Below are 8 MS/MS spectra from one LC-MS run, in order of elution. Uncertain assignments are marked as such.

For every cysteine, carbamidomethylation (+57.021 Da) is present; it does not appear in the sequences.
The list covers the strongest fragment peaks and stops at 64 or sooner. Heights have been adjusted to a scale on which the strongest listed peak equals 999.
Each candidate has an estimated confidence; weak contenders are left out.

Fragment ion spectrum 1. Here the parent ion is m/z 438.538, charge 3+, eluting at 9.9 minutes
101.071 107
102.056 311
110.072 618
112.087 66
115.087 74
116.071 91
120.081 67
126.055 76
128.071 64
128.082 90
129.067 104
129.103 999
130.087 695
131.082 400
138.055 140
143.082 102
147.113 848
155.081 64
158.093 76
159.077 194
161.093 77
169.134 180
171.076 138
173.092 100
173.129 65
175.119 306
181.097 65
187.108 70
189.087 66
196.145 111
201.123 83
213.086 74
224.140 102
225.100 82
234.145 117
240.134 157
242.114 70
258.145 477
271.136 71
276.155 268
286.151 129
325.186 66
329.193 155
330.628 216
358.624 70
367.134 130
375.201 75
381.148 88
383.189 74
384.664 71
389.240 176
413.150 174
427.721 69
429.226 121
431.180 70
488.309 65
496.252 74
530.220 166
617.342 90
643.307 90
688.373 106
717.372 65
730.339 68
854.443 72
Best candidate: M(+15.99)SSHHNDVIEK via the M+1 peak
P(correct): 98%
Explained intensity: 50%
From protein: Reticulon-like protein (ret-1, G5EDI2)
Measured neutral mass: 1312.592 Da (M+1 peak)
Peak assignments: 147.113 is y1 | 276.155 is y2 | 389.240 is y3 | 488.309 is y4 | 717.372 is y6 | 854.443 is y7 | 427.721 is y7²⁺ | 496.252 is y8²⁺ | 413.150 is b7²⁺ | 129.103 is y1-H2O | 130.087 is y1-NH3 | 258.145 is y2-H2O | 171.076 is b2-CH4SO | 367.134 is internal-HND | 102.056 is E immonium | 110.072 is H immonium

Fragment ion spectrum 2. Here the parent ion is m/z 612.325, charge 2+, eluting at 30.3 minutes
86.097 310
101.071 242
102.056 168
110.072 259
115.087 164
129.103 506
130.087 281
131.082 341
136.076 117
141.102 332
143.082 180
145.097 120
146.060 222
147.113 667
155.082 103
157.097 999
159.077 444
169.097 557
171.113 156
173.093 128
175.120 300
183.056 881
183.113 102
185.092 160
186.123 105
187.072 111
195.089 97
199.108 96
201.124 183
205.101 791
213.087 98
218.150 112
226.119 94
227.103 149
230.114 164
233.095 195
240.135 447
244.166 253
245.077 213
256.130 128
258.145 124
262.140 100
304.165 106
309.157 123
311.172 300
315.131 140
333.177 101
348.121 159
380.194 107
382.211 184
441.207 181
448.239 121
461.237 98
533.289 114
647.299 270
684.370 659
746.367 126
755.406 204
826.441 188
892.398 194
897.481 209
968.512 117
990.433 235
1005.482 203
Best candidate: SAPAAAAPSGGAAPK
P(correct): 99%
Explained intensity: 36%
From protein: Large ribosomal subunit protein P2 (rplp-2.1, O01504)
Measured neutral mass: 1222.635 Da
Peptide ends: one end was not made by the enzyme
Peak assignments: 147.113 is y1 | 244.166 is y2 | 684.370 is y8 | 755.406 is y9 | 826.441 is y10 | 897.481 is y11 | 968.512 is y12 | 533.289 is y13²⁺ | 159.077 is b2 | 256.130 is b3 | 129.103 is y1-H2O | 130.087 is y1-NH3 | 309.157 is b4-H2O | 380.194 is b5-H2O | 131.082 is a2 | 240.135 is internal-APA | 311.172 is internal-APAA | 382.211 is internal-PAAAA | 441.207 is internal-PSGGAA

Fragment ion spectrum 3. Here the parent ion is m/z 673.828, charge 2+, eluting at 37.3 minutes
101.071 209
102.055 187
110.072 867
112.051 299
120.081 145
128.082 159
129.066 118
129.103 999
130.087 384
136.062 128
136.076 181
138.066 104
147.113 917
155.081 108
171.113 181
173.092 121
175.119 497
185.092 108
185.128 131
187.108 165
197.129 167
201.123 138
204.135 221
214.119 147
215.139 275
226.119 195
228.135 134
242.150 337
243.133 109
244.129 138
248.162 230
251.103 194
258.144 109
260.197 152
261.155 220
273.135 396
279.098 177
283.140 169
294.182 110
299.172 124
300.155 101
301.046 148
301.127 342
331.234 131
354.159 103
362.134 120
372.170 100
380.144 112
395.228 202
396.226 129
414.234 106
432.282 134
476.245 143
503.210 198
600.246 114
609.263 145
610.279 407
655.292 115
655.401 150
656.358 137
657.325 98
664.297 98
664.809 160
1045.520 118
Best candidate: HYAIGDNVSAGNK via the M+1 peak
P(correct): 55%
Alternatives: ELEEERDDALK (10%)
Measured neutral mass: 1345.641 Da (M+1 peak)
Peak assignments (best match): 147.113 is y1 | 261.155 is y2 | 476.245 is y5 | 1045.520 is y11 | 301.127 is b2 | 372.170 is b3 | 129.103 is y1-H2O | 130.087 is y1-NH3 | 244.129 is y2-NH3 | 354.159 is b3-H2O | 273.135 is a2 | 664.809 is prec-NH3²⁺ | 242.150 is internal-AIG | 258.144 is internal-VSA | 110.072 is H immonium | 136.076 is Y immonium

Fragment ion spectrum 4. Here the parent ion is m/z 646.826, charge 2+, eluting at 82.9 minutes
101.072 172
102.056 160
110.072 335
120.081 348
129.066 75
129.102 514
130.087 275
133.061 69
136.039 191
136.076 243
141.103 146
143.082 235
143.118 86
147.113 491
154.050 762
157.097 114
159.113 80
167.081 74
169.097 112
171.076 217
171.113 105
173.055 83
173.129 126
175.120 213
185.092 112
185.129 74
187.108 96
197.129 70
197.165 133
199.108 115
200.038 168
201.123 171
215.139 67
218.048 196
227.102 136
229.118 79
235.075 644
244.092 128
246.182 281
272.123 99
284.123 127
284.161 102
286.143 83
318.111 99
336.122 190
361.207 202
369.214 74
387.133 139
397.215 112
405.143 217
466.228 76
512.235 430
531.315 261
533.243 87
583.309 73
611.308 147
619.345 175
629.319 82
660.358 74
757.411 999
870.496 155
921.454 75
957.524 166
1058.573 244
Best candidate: SM(+15.99)TSLPEGIDVK
P(correct): 99%
Explained intensity: 49%
From protein: TOG domain-containing protein (gcn-1, B3CJ34)
Measured neutral mass: 1291.637 Da
Peak assignments: 147.113 is y1 | 246.182 is y2 | 361.207 is y3 | 531.315 is y5 | 660.358 is y6 | 757.411 is y7 | 870.496 is y8 | 957.524 is y9 | 1058.573 is y10 | 235.075 is b2 | 336.122 is b3 | 129.102 is y1-H2O | 130.087 is y1-NH3 | 171.076 is b2-CH4SO | 272.123 is b3-CH4SO | 318.111 is b3-H2O | 405.143 is b4-H2O | 284.123 is internal-PEG | 512.235 is internal-PEGID | 611.308 is internal-PEGIDV | 102.056 is E immonium

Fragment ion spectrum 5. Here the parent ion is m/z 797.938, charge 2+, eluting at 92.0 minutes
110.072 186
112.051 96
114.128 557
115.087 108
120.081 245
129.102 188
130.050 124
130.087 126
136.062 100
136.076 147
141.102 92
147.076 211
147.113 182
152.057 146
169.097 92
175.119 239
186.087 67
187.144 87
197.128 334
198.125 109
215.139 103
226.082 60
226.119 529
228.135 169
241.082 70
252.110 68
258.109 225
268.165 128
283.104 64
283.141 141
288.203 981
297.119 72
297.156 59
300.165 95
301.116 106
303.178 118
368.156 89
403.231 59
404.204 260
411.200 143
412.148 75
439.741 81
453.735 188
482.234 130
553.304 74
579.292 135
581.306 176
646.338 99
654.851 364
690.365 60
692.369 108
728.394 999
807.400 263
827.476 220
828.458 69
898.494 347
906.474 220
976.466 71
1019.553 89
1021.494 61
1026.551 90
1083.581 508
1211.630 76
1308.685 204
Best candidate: ITAPQGQAVPVEDIR via the M+1 peak
P(correct): 99%
Explained intensity: 53%
From protein: Alanine--glyoxylate aminotransferase (agxt-1, Q94055)
Measured neutral mass: 1593.861 Da (M+1 peak)
Peak assignments: 175.119 is y1 | 288.203 is y2 | 403.231 is y3 | 728.394 is y6 | 898.494 is y8 | 1026.551 is y9 | 1083.581 is y10 | 1211.630 is y11 | 1308.685 is y12 | 654.851 is y12²⁺ | 690.365 is y13²⁺ | 215.139 is b2 | 646.338 is y12-NH3²⁺ | 197.128 is b2-H2O | 268.165 is b3-H2O | 187.144 is a2 | 141.102 is internal-AP-CO | 169.097 is internal-AP | 186.087 is internal-QG | 198.125 is internal-PQ-CO | 226.119 is internal-PQ | 283.141 is internal-PQG | 297.156 is internal-APQ | 411.200 is internal-PQGQ | 482.234 is internal-PQGQA | 581.306 is internal-PQGQAV

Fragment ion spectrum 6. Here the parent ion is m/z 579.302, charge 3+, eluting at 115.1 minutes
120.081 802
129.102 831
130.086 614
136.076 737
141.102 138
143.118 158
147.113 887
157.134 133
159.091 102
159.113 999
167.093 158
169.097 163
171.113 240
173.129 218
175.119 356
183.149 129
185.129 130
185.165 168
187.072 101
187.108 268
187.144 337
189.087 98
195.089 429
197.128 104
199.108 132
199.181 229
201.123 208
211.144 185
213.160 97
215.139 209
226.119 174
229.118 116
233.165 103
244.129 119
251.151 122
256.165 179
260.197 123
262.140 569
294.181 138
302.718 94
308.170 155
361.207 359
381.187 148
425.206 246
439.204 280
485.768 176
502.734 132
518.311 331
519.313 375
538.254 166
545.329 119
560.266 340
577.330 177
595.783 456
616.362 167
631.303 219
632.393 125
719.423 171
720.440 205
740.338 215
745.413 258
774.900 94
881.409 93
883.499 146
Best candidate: SVGHIMDHLEAAIVDK via the M+1 peak
P(correct): 99%
Explained intensity: 47%
From protein: Medium-chain acyl-CoA ligase ACSF2, mitochondrial (acs-1, Q9UAV8)
Measured neutral mass: 1734.884 Da (M+1 peak)
Peak assignments: 147.113 is y1 | 262.140 is y2 | 361.207 is y3 | 545.329 is y5 | 616.362 is y6 | 745.413 is y7 | 774.900 is y14²⁺ | 187.108 is b2 | 244.129 is b3 | 381.187 is b4 | 740.338 is b7 | 439.204 is b8²⁺ | 560.266 is b10²⁺ | 595.783 is b11²⁺ | 631.303 is b12²⁺ | 129.102 is y1-H2O | 130.086 is y1-NH3 | 169.097 is b2-H2O | 226.119 is b3-H2O | 159.113 is a2 | 256.165 is internal-AAI | 308.170 is internal-GHI

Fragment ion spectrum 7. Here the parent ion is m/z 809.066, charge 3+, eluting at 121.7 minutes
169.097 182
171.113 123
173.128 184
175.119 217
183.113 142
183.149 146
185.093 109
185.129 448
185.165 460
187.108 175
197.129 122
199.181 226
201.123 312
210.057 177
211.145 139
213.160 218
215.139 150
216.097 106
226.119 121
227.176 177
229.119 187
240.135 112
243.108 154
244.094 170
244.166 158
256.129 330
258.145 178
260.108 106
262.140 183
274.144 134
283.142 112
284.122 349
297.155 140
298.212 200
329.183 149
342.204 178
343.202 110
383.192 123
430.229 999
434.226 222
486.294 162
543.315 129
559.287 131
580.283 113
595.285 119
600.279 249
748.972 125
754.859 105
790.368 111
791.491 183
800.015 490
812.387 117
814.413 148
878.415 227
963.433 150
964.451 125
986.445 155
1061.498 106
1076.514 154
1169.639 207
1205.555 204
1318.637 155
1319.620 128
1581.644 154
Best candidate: NQTGAQPGAAPGEVTEEMLIPADK via the M+1 peak
P(correct): 60%
Measured neutral mass: 2424.176 Da (M+1 peak)
Peak assignments: 262.140 is y2 | 430.229 is y4 | 543.315 is y5 | 243.108 is b2 | 600.279 is b6 | 878.415 is b10-H2O

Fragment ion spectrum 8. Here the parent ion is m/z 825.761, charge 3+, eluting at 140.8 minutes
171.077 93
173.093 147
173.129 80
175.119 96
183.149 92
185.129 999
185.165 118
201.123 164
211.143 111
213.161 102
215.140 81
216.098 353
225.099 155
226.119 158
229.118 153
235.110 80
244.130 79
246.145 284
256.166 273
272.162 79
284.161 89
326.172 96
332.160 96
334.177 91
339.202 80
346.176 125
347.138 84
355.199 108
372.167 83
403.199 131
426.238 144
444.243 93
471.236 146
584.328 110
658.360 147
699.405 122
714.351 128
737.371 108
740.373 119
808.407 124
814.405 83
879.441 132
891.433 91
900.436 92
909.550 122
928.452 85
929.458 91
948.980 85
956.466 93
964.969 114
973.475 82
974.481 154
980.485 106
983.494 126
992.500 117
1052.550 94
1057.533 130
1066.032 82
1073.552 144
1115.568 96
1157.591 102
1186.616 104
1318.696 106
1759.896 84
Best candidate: LAATSLAFGHSTPQYTLHSFVIN
P(correct): 90%
Explained intensity: 41%
From protein: Probable voltage-dependent anion-selective channel (vdac-1, Q21752)
Measured neutral mass: 2474.261 Da
Peptide ends: one end was not made by the enzyme
Peak assignments: 246.145 is y2 | 185.129 is b2 | 256.166 is b3 | 444.243 is b5 | 1157.591 is b12 | 1759.896 is b17 | 948.980 is b18²⁺ | 992.500 is b19²⁺ | 1066.032 is b20²⁺ | 1115.568 is b21²⁺ | 229.118 is y2-NH3 | 339.202 is b4-H2O | 426.238 is b5-H2O | 983.494 is b19-H2O²⁺ | 226.119 is internal-AAT-H2O | 244.130 is internal-AAT | 272.162 is internal-SLA | 334.177 is internal-SFV | 372.167 is internal-HSF | 471.236 is internal-HSFV | 740.373 is internal-PQYTLH

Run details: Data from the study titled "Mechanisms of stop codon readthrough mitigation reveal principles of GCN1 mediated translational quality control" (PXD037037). Species in the dataset: Caenorhabditis elegans and Homo sapiens. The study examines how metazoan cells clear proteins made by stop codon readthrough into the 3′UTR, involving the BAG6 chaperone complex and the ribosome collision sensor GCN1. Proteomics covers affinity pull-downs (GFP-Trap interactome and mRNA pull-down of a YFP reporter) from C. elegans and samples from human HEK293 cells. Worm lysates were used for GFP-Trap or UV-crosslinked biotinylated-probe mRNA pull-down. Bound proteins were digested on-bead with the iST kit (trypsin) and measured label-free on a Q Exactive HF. Digestion: trypsin. The instrument was Q Exactive HF, and the fragmentation method was HCD.